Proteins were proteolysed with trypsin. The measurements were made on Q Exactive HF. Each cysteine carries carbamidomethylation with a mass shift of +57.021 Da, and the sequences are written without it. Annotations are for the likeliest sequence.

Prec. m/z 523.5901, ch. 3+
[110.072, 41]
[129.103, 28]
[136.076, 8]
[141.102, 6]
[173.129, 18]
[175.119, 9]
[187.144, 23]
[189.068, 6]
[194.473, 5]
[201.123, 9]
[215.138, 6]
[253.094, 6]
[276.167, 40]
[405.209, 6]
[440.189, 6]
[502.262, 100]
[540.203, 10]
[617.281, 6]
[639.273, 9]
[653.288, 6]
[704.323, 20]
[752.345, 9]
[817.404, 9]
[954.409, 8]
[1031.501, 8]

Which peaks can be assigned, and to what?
{"y1": 175.119, "y2": 276.167, "y3": 405.209, "y4": 502.262, "y6": 704.323, "y7": 817.404, "y9": 1031.501, "b2": 201.123, "b6": 653.288, "a2": 173.129, "internal HD": 253.094, "immonium H": 110.072}

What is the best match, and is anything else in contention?
ISEAHDVLSDPETR (confidence 0.99)

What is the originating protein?
Molecular chaperone DnaJ (MLI01_08060, A0A4Y4B2B9, Microbacterium maritypicum), residues 48 to 61.

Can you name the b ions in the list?
b2 and b6.